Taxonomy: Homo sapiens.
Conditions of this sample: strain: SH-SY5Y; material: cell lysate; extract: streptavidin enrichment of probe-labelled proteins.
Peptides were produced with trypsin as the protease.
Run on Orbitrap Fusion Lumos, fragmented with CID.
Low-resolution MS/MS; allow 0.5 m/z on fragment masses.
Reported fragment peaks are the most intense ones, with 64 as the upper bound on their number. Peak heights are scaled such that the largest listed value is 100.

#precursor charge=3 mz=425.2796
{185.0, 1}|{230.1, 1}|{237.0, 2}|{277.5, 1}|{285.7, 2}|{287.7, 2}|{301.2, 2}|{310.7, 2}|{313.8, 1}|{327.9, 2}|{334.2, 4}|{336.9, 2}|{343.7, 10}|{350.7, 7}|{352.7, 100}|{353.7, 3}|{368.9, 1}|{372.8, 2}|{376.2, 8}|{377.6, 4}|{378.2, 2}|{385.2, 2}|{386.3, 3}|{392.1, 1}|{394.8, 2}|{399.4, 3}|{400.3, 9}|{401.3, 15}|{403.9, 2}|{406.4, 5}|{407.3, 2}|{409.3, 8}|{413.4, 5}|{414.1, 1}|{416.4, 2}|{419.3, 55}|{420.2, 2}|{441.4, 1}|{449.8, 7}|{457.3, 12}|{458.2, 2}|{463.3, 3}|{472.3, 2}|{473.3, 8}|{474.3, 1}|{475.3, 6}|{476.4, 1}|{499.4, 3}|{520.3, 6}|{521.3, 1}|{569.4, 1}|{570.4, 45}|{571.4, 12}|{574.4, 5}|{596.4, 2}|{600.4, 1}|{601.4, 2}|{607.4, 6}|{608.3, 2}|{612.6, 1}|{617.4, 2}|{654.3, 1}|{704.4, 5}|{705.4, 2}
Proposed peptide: VK(+229.16)LPSGSK(+229.16) (0.99)
Modifications: a TMT 6/10/11-plex tag on K2 and a TMT 6/10/11-plex tag on K8 | Theoretical neutral mass: 1272.8171 Da | Precursor mass error: -0.1 ppm | Bond coverage: 6 of 7 | From protein: Large ribosomal subunit protein uL2 (RPL8, P62917) | Measured neutral mass: 1272.817 Da
Fragment ions: 334.2 b4++ | 343.7 y5-H2O++ | 352.7 y5++ | 376.2 y1 | 400.3 y6-H2O++ | 406.4 b6++ | 409.3 y6++ | 419.3 parent-H2O+++ | 449.8 b7++ | 457.3 b2 | 458.2 b2 13C | 463.3 y2 | 520.3 y3 | 521.3 y3 13C | 570.4 b3 | 571.4 b3 13C | 607.4 y4 | 608.3 y4 13C | 704.4 y5 | 705.4 y5 13C